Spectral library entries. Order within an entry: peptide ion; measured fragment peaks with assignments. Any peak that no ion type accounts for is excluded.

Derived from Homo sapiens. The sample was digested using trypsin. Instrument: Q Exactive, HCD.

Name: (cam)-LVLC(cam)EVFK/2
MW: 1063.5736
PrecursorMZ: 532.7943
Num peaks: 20
120.081 11 imm(F)
129.102 8 y1-H2O
130.086 3 y1-NH3
143.118 100 a1
147.113 6 y1
171.113 2 b1
242.187 46 a2
270.182 7 b2
274.123 5 int. LC(cam)
276.171 2 y2-H2O
290.081 4 int. C(cam)E
294.181 9 y2
389.149 5 int. C(cam)EV
393.251 4 y3
403.165 9 int. LC(cam)E
502.232 5 int. VLC(cam)E
522.294 3 y4
682.323 6 y5
795.408 23 y6
894.477 8 y7
Chance of being right: 0.90

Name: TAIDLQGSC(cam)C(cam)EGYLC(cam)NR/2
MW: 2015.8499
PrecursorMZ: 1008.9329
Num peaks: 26
101.071 15 imm(Q)
136.076 9 imm(Y)
145.097 35 a2
173.092 73 b2
175.119 27 y1
201.124 22 int. ID-CO
229.118 26 int. ID
242.151 12 int. LQ
286.176 21 b3
289.162 21 y2
300.157 13 int. AID
357.179 11 int. DLQ
383.194 34 b4-H2O
401.204 57 b4
449.194 44 y3
486.295 11 a5
514.286 15 b5
562.276 35 y4
782.364 34 y6
911.407 13 y7
1071.439 15 y8
1231.469 19 y9
1318.503 22 y10
1375.522 100 y11
1486.553 12 y12-NH3
1503.577 35 y12
Chance of being right: 0.99

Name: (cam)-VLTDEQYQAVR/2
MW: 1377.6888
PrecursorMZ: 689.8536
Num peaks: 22
101.071 4 imm(Q)
102.055 2 imm(E)
129.102 100 a1
136.076 5 imm(Y)
158.092 2 y1-NH3
175.119 10 y1
199.072 2 int. TD-H2O
215.140 2 int. LT
217.082 2 int. TD
242.187 57 a2
270.182 10 b2
345.225 4 y3
371.230 2 b3
473.285 3 y4
636.352 4 y5
764.409 5 y6
893.449 7 y7
1008.476 10 y8
1092.503 2 y9-NH3
1109.524 37 y9
1204.591 2 b10
1222.613 6 y10
Chance of being right: 0.85

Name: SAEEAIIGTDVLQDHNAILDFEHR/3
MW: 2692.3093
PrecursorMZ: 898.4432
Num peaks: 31
101.071 20 imm(Q)
102.055 32 imm(E)
110.072 16 imm(H)
120.081 34 imm(F)
131.082 59 a2
159.077 85 b2
175.119 55 y1
201.087 39 int. AE
241.081 19 int. EE-H2O
259.092 40 int. EE
270.108 18 b3-H2O
274.102 19 int. GTD
288.119 53 b3
312.121 18 int. AEE-H2O
312.178 49 y2
330.130 71 int. AEE
399.150 25 b4-H2O
417.161 33 b4
470.188 50 b5-H2O
488.199 100 b5
583.272 23 b6-H2O
588.288 50 y4
601.284 47 b6
703.319 21 y5
816.401 33 y6
929.479 19 y7
990.481 80 y17++
1047.025 64 y18++
1103.577 22 y19++
1251.624 23 y10
1366.652 21 y11
Chance of being right: 0.99

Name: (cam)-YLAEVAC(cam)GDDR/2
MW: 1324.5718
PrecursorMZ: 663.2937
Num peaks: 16
136.076 9 imm(Y)
158.093 8 y1-NH3
175.119 39 y1
185.128 7 int. LA
193.097 100 a1
290.146 17 y2
306.181 87 a2
334.177 20 b2
405.214 8 b3
534.257 5 b4
622.227 6 y5
693.262 15 y6
792.330 12 y7
921.375 15 y8
992.411 50 y9
1105.494 9 y10
Chance of being right: 0.85